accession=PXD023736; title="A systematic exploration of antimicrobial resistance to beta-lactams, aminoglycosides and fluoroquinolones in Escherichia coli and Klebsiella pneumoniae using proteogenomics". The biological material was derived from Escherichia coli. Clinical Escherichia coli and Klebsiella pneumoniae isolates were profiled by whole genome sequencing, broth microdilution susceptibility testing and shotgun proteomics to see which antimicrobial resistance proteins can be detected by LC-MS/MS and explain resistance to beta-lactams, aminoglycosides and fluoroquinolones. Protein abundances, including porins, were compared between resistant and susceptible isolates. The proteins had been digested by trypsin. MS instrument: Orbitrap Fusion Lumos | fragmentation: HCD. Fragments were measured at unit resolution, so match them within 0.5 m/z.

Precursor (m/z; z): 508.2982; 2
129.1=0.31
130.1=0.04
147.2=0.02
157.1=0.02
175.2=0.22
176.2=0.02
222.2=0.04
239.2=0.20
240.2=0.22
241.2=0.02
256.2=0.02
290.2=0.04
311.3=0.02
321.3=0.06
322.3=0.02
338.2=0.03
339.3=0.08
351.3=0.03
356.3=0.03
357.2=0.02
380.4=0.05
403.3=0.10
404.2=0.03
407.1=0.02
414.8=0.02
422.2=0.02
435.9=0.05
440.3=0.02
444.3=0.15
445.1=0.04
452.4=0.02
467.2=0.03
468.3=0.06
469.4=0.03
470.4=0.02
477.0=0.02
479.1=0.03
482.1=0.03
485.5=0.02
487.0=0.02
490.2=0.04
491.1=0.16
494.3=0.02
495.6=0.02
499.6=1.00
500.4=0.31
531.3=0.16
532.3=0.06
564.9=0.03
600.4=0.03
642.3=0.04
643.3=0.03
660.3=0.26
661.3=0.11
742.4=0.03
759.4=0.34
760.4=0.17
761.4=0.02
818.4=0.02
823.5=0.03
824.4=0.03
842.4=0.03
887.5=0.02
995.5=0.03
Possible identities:
#1 QKVEKLDR (prob. 0.99)
Mods: none
Molecular formula: C43H78N14O14
Cleavages seen: 7 of 7
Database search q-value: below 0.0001
Protein: Peptide deformylase (def, P0A6K5)
Position in protein: 157-164
Neutral mass: 1014.582 Da
Order not fixed by the main ion series: none
Interpreted peaks:
129.1=0.31 [none]
130.1=0.04 [none]
147.2=0.02 [none]
157.1=0.02 [y1-H2O]
175.2=0.22 [y1]
176.2=0.02 [none]
222.2=0.04 [none]
239.2=0.20 [b2-H2O]
240.2=0.22 [b2-NH3]
241.2=0.02 [none]
256.2=0.02 [none]
290.2=0.04 [y2]
311.3=0.02 [none]
321.3=0.06 [none]
322.3=0.02 [none]
338.2=0.03 [b3-H2O]
339.3=0.08 [b3-NH3]
351.3=0.03 [none]
356.3=0.03 [b3]
357.2=0.02 [none]
380.4=0.05 [y6++]
403.3=0.10 [y3]
404.2=0.03 [y3 M+1]
407.1=0.02 [none]
414.8=0.02 [none]
422.2=0.02 [none]
435.9=0.05 [none]
440.3=0.02 [none]
444.3=0.15 [y7++]
445.1=0.04 [none]
452.4=0.02 [none]
467.2=0.03 [b4-H2O]
468.3=0.06 [b4-NH3]
469.4=0.03 [none]
470.4=0.02 [none]
477.0=0.02 [none]
479.1=0.03 [none]
482.1=0.03 [none]
485.5=0.02 [none]
487.0=0.02 [none]
490.2=0.04 [none]
491.1=0.16 [none]
494.3=0.02 [none]
495.6=0.02 [none]
499.6=1.00 [precursor-H2O++]
500.4=0.31 [none]
531.3=0.16 [y4]
532.3=0.06 [y4 M+1]
564.9=0.03 [none]
600.4=0.03 [none]
642.3=0.04 [y5-H2O]
643.3=0.03 [none]
660.3=0.26 [y5]
661.3=0.11 [y5 M+1]
742.4=0.03 [y6-NH3]
759.4=0.34 [y6]
760.4=0.17 [y6 M+1]
761.4=0.02 [none]
818.4=0.02 [none]
823.5=0.03 [b7-H2O]
824.4=0.03 [b7-NH3]
842.4=0.03 [none]
887.5=0.02 [y7]
995.5=0.03 [none]